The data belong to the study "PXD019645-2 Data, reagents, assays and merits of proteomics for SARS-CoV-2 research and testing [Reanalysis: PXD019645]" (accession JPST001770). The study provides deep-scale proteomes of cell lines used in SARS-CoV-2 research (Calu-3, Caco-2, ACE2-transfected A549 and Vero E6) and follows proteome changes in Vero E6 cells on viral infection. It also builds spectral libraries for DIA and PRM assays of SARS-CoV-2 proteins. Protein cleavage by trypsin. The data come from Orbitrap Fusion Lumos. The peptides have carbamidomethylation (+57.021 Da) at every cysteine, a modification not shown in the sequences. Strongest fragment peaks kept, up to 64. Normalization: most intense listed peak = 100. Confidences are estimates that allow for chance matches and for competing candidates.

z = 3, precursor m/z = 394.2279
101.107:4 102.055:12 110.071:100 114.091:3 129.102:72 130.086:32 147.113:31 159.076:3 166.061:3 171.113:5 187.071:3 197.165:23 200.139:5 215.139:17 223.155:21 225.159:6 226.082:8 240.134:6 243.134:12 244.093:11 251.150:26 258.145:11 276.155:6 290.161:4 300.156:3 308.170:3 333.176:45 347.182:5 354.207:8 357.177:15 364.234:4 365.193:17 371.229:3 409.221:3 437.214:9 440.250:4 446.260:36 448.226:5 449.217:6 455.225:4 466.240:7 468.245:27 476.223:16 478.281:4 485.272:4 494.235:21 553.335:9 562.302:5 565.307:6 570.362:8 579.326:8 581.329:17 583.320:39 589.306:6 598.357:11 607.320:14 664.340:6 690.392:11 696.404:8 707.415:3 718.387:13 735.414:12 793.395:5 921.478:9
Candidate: KIENIHIGEK
Certainty: 99%
Runners-up: none in contention
Formula: C52H89N15O16
Calculated mass: 1179.6612 Da
Error: +0.6 ppm
Precursor neutral mass: 1179.662 Da
Stretches of unproven order: K1-E3
Ions assigned:
- a1, 101.107
- imm(E), 102.055
- imm(H), 110.071
- y1-H2O, 129.102
- y1-NH3, 130.086
- y1, 147.113
- internal GE-CO, 159.076
- internal IG, 171.113
- internal GE, 187.071
- internal IE-CO, 215.139
- internal IH-CO, 223.155
- b2-NH3, 225.159
- internal EN-H2O, 226.082
- internal IE, 243.134
- internal EN, 244.093
- internal IH, 251.150
- y2-H2O, 258.145
- y2, 276.155
- internal IGE, 300.156
- internal HIG, 308.170
- y3, 333.176
- internal IEN, 357.177
- internal IHI, 364.234
- internal NIH, 365.193
- b3, 371.229
- internal HIGE, 437.214
- y4, 446.260
- b4-NH3, 468.245
- b4, 485.272
- internal ENIH, 494.235
- y5-H2O, 565.307
- a5, 570.362
- b5-NH3, 581.329
- y5, 583.320
- b5, 598.357
- y6, 696.404
- a6, 707.415
- b6-NH3, 718.387
- b6, 735.414
- y8-H2O, 921.478